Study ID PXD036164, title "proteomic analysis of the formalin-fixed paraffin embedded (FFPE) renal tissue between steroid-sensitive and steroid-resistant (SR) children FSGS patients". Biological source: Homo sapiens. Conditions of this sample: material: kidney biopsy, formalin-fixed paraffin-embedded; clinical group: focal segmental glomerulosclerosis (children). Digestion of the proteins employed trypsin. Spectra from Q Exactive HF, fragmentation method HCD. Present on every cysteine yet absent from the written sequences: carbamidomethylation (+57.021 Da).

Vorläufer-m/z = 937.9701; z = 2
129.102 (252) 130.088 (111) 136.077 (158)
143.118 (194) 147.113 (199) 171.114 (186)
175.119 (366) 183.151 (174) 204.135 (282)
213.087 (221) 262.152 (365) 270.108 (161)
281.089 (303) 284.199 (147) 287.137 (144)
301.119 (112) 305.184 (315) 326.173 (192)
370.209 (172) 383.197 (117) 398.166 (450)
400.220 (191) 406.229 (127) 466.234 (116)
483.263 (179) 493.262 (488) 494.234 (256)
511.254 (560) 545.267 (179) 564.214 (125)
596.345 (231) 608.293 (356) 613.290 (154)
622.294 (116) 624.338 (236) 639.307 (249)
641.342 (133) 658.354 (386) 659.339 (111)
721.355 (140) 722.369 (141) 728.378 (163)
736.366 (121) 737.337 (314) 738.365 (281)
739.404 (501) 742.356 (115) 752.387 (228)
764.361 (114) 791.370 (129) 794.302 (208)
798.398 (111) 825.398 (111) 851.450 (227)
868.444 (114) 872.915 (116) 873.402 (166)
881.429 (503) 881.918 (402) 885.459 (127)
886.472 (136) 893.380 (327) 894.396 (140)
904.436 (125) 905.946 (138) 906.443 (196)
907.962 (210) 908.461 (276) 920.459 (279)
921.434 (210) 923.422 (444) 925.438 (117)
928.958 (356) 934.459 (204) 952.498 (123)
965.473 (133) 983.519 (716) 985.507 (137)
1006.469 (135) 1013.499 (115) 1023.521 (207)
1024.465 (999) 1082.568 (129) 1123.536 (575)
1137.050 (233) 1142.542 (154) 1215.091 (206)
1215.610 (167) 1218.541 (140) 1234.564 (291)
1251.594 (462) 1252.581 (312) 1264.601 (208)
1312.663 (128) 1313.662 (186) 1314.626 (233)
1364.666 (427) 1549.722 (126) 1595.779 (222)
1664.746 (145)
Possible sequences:
- LPDGQLQVTWEDSTTGK, 0.99
Monoisotopic mass: 1873.9058 Da
Precursor error: +10.6 ppm
Bonds covered: 16 of 16
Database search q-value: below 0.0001
From protein: Thioredoxin reductase 2, mitochondrial (TXNRD2, Q9NNW7)
Residues: 287-303
Measured neutral mass: 1873.926 Da
Stretches of unproven order: none
Marked peaks: 129.102 y1-H2O; 130.088 y1-NH3; 147.113 y1; 183.151 a2; 204.135 y2; 270.108 internal PDG; 305.184 y3; 326.173 b3; 370.209 internal QLQ; 383.197 b4; 398.166 internal PDGQ; 406.229 y4; 493.262 y5; 494.234 b5-NH3; 511.254 b5; 596.345 a6; 608.293 y6; 624.338 b6; 737.337 y7; 738.365 y13-NH3++; 752.387 b7; 851.450 b8; 872.915 y16-NH3++; 881.429 y16++; 923.422 y8; 928.958 precursor-H2O++; 952.498 b9; 1024.465 y9; 1123.536 y10; 1234.564 y11-NH3; 1251.594 y11; 1364.666 y12; 1549.722 y14; 1664.746 y15